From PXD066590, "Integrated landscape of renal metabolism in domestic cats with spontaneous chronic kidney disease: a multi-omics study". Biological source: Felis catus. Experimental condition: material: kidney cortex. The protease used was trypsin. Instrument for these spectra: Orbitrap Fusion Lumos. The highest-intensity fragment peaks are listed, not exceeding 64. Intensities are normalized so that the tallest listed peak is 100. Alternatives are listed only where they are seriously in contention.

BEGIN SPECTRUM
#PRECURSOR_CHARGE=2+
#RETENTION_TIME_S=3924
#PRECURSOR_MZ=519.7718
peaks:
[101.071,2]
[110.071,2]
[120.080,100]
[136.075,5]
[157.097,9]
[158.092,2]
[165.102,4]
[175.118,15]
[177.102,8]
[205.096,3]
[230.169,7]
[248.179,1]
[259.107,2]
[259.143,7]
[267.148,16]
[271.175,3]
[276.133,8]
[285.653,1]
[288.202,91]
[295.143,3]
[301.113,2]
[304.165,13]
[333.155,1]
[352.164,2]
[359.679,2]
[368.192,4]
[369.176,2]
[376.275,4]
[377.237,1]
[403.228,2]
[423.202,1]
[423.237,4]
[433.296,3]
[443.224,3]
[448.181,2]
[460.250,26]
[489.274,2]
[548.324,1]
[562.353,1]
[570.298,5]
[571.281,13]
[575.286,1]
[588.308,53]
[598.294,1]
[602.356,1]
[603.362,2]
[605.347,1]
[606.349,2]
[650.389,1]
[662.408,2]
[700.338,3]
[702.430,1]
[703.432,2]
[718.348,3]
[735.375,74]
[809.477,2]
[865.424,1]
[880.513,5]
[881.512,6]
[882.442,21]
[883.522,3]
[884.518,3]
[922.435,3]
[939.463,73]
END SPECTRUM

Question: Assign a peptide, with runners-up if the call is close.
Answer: VGFFQGDIR, 99%

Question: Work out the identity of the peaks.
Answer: 175.118 -> y1; 288.202 -> y2; 403.228 -> y3; 460.250 -> y4; 588.308 -> y5; 735.375 -> y6; 368.192 -> y6(2+); 882.442 -> y7; 939.463 -> y8; 157.097 -> b2; 304.165 -> b3; 158.092 -> y1-NH3; 271.175 -> y2-NH3; 443.224 -> y4-NH3; 570.298 -> y5-H2O; 571.281 -> y5-NH3; 285.653 -> y5-H2O(2+); 718.348 -> y6-NH3; 359.679 -> y6-NH3(2+); 865.424 -> y7-NH3; 922.435 -> y8-NH3; 177.102 -> int GF-CO; 205.096 -> int GF; 267.148 -> int FF-CO; 276.133 -> int FQ; 295.143 -> int FF; 301.113 -> int QGD; 333.155 -> int FQG; 352.164 -> int GFF; 423.202 -> int FFQ; 448.181 -> int FQGD; 101.071 -> imm(Q); 120.080 -> imm(F)

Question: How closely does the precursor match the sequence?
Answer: Error in ppm: -0.4 (calculated m/z 519.7720).